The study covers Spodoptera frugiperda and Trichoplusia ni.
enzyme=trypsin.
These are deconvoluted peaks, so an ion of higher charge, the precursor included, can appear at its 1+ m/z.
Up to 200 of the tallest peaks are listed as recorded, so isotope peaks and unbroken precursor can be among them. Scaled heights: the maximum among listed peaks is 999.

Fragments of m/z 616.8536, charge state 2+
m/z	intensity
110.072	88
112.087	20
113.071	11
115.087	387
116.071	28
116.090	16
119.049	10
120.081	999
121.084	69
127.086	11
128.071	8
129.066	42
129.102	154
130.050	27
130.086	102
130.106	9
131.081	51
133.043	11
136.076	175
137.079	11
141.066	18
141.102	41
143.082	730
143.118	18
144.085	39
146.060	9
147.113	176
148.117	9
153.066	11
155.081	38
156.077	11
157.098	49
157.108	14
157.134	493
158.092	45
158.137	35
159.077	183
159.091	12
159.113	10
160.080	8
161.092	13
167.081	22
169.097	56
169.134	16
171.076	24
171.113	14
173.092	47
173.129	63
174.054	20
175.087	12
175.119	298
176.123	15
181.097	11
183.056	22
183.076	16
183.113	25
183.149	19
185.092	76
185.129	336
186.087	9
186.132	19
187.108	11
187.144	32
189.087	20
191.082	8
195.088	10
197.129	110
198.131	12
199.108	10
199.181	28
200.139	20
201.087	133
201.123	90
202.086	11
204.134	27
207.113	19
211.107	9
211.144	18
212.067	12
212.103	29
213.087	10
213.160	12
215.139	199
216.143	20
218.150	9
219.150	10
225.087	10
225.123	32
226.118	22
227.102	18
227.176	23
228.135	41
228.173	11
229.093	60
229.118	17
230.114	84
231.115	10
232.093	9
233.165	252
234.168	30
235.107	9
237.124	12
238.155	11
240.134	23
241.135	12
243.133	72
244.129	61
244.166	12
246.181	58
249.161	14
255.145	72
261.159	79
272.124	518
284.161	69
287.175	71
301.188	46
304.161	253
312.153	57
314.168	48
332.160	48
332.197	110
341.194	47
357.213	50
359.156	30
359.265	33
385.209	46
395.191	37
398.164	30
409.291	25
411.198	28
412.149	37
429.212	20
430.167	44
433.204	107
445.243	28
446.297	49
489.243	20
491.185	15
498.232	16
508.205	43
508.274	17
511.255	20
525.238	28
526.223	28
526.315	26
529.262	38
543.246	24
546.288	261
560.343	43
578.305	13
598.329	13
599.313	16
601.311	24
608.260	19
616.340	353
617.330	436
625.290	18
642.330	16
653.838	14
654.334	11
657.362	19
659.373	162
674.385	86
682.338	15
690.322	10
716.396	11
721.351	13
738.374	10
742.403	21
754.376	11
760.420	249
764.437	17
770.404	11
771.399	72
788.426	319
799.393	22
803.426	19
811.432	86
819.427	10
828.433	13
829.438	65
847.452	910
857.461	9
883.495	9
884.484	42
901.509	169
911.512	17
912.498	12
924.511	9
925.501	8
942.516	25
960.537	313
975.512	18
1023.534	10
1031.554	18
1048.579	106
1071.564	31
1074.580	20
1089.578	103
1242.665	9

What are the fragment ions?
147.113 is y_1 +K | 246.181 is y_2 +V | 359.265 is y_3 +L | 446.297 is y_4 +S | 560.343 is y_5 +N | 674.385 is y_6 +N | 788.426 is y_7 +N | 901.509 is y_8 +L | 1048.579 is y_9 +F | 185.129 is b_2 +AL | 332.197 is b_3 +F | 129.102 is y_1-18 | 130.086 is y_1-17 | 228.173 is y_2-18 | 657.362 is y_6-17 | 771.399 is y_7-17 | 883.495 is y_8-18 | 884.484 is y_8-17 | 1031.554 is y_9-17 | 157.134 is a_2 | 429.212 is internal-NNSL | 430.167 is internal-NNNS | 489.243 is internal-FLNN | 120.081 is F immonium | 121.084 is F immonium M+1 | 130.106 is y_1-18 M+1 | 148.117 is y_1 M+1 | 158.137 is a_2 M+1 | 186.132 is b_2 M+1

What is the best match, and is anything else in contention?
ALFLNNNSLVK
Estimated confidence: near certain, 99%

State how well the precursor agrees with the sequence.
The computed m/z is 616.8535; the error is therefore +0.1 ppm.

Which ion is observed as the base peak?
Ion: F immonium. m/z: 120.081. Corresponds to the immonium ion of phenylalanine.

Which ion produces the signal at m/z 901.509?
The ion at m/z 901.509 is y_8, corresponding to the last 8 residues (LNNNSLVK), charge 1+.